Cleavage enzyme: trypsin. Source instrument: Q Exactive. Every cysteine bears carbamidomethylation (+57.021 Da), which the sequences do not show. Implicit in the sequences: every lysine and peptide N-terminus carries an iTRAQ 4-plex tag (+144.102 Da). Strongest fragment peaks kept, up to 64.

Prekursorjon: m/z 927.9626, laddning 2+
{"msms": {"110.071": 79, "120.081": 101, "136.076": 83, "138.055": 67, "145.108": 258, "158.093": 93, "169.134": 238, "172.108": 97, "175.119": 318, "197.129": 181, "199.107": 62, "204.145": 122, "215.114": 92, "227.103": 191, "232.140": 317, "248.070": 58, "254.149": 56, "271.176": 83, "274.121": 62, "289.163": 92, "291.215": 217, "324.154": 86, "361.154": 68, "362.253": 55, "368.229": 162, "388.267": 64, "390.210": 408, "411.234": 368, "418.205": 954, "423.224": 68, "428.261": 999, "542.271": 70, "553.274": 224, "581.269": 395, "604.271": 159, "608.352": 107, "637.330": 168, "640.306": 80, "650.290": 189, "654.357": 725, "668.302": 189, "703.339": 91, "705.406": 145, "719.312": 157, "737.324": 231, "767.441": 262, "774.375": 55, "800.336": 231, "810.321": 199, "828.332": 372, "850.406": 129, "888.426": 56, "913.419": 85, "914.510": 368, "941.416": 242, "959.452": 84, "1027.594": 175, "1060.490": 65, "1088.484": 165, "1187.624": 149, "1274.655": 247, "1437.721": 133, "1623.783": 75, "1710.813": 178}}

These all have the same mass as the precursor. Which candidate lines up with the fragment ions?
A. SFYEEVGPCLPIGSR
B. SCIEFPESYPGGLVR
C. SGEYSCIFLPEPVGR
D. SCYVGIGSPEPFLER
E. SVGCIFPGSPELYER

C, that is, SGEYSCIFLPEPVGR. Matched ions (b and y): 4 for A, 3 for B, 18 for C, 3 for D and 3 for E.

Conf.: 0.99
Marked peaks: 175.119 = y1 | 428.261 = y4 | 654.357 = y6 | 767.441 = y7 | 914.510 = y8 | 1027.594 = y9 | 1187.624 = y10 | 1274.655 = y11 | 1437.721 = y12 | 232.140 = b1 | 289.163 = b2 | 418.205 = b3 | 581.269 = b4 | 668.302 = b5 | 828.332 = b6 | 941.416 = b7 | 1088.484 = b8 | 1623.783 = b13 | 158.093 = y1-NH3 | 215.114 = y2-NH3 | 411.234 = y4-NH3 | 637.330 = y6-NH3 | 650.290 = b5-H2O | 810.321 = b6-H2O | 204.145 = a1 | 390.210 = a3 | 553.274 = a4 | 640.306 = a5 | 800.336 = a6 | 913.419 = a7 | 1060.490 = a8 | 169.134 = internal-PV-CO | 197.129 = internal-PV | 199.107 = internal-PE-CO | 227.103 = internal-PE | 248.070 = internal-SC | 254.149 = internal-PVG | 274.121 = internal-CI | 324.154 = internal-PEP | 361.154 = internal-SCI | 423.224 = internal-PEPV | 120.081 = F immonium | 136.076 = Y immonium | 145.108 = tag ion